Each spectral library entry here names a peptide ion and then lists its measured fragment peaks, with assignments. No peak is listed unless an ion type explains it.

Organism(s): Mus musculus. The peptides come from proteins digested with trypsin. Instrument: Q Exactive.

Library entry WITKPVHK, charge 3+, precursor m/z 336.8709
101.107;5 immonium K
110.072;28 immonium H
129.102;100 y1-H2O
130.086;16 y1-NH3
147.113;22 y1
159.092;69 immonium W
240.649;9 y4 2+
266.161;15 y2-H2O
272.175;19 a2
284.172;23 y2
331.195;16 p-NH3 3+
334.187;14 PVH internal
355.225;7 y6 2+
383.239;7 y3
402.756;5 y7-H2O 2+
411.763;12 y7 2+
462.282;17 y4-H2O
480.293;52 y4
608.383;10 y5
709.434;12 y6
Confidence in the match: 99%

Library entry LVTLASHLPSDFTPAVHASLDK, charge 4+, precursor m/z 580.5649
169.097;8 PA internal
171.113;7 AV internal
185.165;100 a2
187.144;27 TL-CO internal
201.123;5 VT internal
213.160;36 b2
215.139;12 TL internal
225.098;5 SH internal
251.150;5 HL internal
262.140;7 y2
296.135;10 ASH internal
300.119;8 PSD internal
314.208;6 b3
335.679;7 y6 2+
338.181;6 SHL internal
409.218;12 LASH internal
462.253;7 y4
469.259;52 y9 2+
476.262;4 PAVHA internal
495.583;6 y14 3+
519.783;8 y10 2+
533.292;13 y5
548.234;4 PSDFT internal
670.351;24 y6
722.419;4 b7
742.871;15 y14 2+
769.418;13 y7
840.455;11 y8
919.505;5 y9-H2O
937.510;85 y9
1038.550;7 y10
1484.750;7 y14
Confidence in the match: 99%

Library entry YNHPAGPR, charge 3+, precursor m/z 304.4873
110.072;29 immonium H
136.076;100 immonium Y
141.102;5 PA-CO internal
169.098;1 PA internal
175.119;6 y1
224.114;6 NH-CO internal
252.109;33 NH internal
255.146;2 y2-NH3
272.172;6 y2
312.168;2 y3-NH3
317.673;5 y6 2+
329.193;12 y3
366.184;8 y7-NH3 2+
374.694;12 y7 2+
397.161;2 b3-H2O
400.231;16 y4
415.172;2 b3
497.283;63 y5
Confidence in the match: 99%

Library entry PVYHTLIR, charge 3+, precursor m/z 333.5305
110.072;100 immonium H
136.076;50 immonium Y
158.093;8 y1-NH3
169.134;50 a2
175.119;41 y1
187.144;26 TL-CO internal
197.128;21 b2
215.139;8 TL internal
249.129;20 b4 2+
273.134;13 YH-CO internal
288.203;40 y2
290.648;4 b5-H2O 2+
299.652;4 b5 2+
301.129;22 YH internal
311.195;70 y5-H2O 2+
320.200;61 y5 2+
327.527;44 p-H2O 3+
360.193;6 b3
392.727;51 y6-H2O 2+
401.287;39 y3
442.261;20 y7-H2O 2+
451.268;17 y7 2+
469.256;5 a4
484.324;9 y4-H2O
497.251;5 b4
502.335;66 y4
621.384;14 y5-H2O
639.393;26 y5
802.452;7 y6
Confidence in the match: 99%